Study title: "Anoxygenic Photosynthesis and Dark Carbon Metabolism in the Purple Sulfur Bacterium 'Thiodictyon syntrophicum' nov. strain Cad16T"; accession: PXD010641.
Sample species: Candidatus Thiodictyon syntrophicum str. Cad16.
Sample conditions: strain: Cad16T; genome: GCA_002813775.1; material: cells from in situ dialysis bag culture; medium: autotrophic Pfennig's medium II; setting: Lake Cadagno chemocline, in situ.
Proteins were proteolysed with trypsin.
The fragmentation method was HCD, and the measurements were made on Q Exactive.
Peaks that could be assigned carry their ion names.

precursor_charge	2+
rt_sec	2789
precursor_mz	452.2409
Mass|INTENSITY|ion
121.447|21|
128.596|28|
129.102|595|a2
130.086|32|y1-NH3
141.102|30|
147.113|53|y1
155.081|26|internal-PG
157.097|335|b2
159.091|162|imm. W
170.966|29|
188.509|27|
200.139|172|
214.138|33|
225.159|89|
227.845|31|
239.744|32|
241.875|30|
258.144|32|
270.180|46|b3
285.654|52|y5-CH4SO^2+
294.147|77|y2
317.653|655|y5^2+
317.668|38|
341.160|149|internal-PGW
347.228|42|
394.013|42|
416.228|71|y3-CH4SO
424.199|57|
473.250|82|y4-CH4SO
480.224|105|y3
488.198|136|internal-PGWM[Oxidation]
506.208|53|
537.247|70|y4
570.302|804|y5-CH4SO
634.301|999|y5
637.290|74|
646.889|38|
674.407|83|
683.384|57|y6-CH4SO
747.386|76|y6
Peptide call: GVLPGWM[Oxidation]K, probability 99%
Formula: C42H66N10O10S; Calculated monoisotopic mass: 902.4684 Da; Precursor mass error: -1.3 ppm; Cleavages seen: 6 of 7; Protein match: H-NS histone family protein (THSYN_07595, A0A2K8U5J4); Neutral mass: 902.467 Da